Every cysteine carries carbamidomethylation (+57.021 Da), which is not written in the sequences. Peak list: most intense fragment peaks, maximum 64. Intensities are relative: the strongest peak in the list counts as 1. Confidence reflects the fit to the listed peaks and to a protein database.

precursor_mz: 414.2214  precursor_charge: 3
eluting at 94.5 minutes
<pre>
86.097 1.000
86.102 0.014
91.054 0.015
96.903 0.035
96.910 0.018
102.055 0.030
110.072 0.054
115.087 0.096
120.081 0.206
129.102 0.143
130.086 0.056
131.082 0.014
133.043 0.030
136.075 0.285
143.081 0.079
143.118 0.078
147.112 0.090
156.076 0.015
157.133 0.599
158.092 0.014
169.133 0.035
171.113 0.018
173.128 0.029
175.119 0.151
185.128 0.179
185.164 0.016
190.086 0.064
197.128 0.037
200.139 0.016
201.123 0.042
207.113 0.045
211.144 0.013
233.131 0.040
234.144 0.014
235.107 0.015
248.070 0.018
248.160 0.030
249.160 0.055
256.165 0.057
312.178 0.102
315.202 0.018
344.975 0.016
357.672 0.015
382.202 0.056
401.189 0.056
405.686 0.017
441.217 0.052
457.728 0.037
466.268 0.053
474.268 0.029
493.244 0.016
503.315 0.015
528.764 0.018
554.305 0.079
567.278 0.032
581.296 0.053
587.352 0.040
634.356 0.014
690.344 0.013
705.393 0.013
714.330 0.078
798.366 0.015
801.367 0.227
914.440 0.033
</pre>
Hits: {"ALAALSCLEHR": "confident, 99%"}
Modifications: only the fixed ones; Calculated monoisotopic mass: 1239.6394 Da; Mass error: +2.4 ppm; Matched intensity: 64%; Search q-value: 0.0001; Residues the ladder does not order: A1-L2
Peak annotations:
- y1 +R, 175.119
- y2 +H, 312.178
- y3 +E, 441.217
- y4 +L, 554.305
- y5 +C, 714.330
- y5^2+, 357.672
- y6 +S, 801.367
- y6^2+, 401.189
- y7 +L, 914.440
- y7^2+, 457.728
- y8^2+ +A, 493.244
- y9^2+ +A, 528.764
- b2 +AL, 185.128
- b3 +A, 256.165
- y1-NH3, 158.092
- a2, 157.133
- internal AA-CO, 115.087
- internal AA, 143.081
- internal LS-CO, 173.128
- internal LS, 201.123
- internal SC, 248.070
- imm. L/I, 86.097
- imm. E, 102.055
- imm. H, 110.072
- imm. C(cam), 133.043

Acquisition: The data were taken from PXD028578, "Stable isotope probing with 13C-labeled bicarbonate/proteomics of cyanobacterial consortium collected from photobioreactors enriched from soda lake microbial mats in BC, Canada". The sample: organism: cyanobacterial consortium (Candidatus Phormidium alkaliphilum with heterotrophic bacteria); material: cell pellet; treatment: 13C-bicarbonate (2% 13C); setting: stirred photobioreactor, 16:8 h light:dark. Protein digestion was performed with trypsin. Fragmentation: HCD; instrument: Q Exactive.